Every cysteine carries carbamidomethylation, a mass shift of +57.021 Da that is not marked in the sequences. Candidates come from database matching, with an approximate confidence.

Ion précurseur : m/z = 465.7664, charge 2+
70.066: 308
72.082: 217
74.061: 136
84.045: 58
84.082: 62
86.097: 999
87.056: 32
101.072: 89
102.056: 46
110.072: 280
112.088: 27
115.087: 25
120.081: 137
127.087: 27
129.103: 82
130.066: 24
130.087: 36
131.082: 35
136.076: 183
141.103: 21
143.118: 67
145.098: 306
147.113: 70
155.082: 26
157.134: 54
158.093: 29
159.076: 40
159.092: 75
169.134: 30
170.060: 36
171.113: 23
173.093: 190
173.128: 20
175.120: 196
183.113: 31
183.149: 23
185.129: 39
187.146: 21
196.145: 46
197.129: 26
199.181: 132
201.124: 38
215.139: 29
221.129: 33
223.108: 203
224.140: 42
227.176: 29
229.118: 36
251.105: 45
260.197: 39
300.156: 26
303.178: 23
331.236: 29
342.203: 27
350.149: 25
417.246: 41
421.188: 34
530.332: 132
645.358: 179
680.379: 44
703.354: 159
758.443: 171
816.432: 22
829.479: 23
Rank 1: TALDLLER
Confidence in the match: high
Could also be: -
Theoretical neutral mass: 929.5182 Da
Error: +0.1 ppm
Share of listed intensity explained: 51%
Bonds covered: 6 of 7
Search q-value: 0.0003
Protein match: Tricorn protease homolog (SRIMR7_24265, A0ABY3Z4S8)
Measured neutral mass: 929.518 Da
Stretches of unproven order: L6-E7
Peak annotations: 74.061 -> a1, 84.045 -> Imm-E-H2O, 86.097 -> Imm-L/I, 102.056 -> Imm-E, 112.088 -> Imm-R-NH3, 145.098 -> a2, 155.082 -> b2-H2O, 157.134 -> int AL-CO, 158.093 -> y1-NH3, 173.093 -> b2, 175.120 -> y1, 185.129 -> int AL, 199.181 -> int LL-CO, 201.124 -> int LD-CO, 227.176 -> int LL, 229.118 -> int LD, 300.156 -> int ALD, 342.203 -> int LDL, 417.246 -> y3, 530.332 -> y4, 645.358 -> y5, 758.443 -> y6, 829.479 -> y7

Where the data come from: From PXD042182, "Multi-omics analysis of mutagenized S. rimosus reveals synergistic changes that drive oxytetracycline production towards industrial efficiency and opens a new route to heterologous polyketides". Origin (species): Streptomyces rimosus subsp. rimosus. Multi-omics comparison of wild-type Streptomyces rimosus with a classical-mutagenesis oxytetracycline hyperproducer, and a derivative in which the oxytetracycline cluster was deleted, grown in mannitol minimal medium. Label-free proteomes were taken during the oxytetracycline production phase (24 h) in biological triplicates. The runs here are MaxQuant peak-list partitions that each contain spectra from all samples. Conditions of this sample: material: cells. The enzyme used for digestion was trypsin. For these measurements the instrument was Q Exactive HF. Charge deconvolution was applied to those fragments whose charge was readable.